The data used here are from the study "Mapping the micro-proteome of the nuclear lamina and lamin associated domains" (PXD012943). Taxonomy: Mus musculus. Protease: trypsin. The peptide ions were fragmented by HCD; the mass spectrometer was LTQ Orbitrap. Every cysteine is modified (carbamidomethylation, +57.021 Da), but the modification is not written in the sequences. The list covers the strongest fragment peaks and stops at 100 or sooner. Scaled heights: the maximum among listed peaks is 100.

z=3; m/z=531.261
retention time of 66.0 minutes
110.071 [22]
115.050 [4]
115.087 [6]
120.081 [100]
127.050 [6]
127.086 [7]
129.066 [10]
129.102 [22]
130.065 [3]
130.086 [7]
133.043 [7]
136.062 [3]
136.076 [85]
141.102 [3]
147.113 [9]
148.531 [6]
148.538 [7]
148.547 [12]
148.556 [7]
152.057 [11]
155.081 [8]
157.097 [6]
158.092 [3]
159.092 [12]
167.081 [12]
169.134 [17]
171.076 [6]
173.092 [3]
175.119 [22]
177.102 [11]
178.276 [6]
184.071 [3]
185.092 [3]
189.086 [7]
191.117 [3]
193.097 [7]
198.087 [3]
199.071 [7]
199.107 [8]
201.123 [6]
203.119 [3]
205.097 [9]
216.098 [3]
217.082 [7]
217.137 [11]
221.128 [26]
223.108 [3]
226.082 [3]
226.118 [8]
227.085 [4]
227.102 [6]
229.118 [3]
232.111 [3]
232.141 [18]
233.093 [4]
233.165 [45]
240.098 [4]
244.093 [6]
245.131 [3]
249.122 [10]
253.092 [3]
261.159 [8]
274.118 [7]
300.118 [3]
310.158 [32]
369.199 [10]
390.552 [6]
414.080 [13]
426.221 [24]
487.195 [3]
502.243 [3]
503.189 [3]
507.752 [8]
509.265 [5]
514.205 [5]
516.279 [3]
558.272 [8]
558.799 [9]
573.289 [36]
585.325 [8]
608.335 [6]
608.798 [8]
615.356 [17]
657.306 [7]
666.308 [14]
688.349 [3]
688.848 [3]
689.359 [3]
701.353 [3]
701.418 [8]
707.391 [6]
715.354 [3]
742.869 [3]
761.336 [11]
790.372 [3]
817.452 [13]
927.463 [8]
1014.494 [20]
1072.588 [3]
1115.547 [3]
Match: FIDTTSK[Biotin]FGHGR (confidence 90%)
Modified residues: biotinylation on K7
Elemental formula: C71H106N20O20S
Calculated mass: 1590.7613 Da
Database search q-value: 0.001
Neutral mass: 1590.761 Da
Residues whose order the peaks leave open: F1-I2
Annotation:
* 175.119 = y1
* 232.141 = y2
* 369.199 = y3
* 426.221 = y4
* 573.289 = y5
* 927.463 = y6
* 1014.494 = y7
* 507.752 = y7++
* 1115.547 = y8
* 558.272 = y8++
* 608.798 = y9++
* 666.308 = y10++
* 261.159 = b2
* 158.092 = y1-NH3
* 657.306 = y10-H2O++
* 233.165 = a2
* 110.071 = H immonium
* 120.081 = F immonium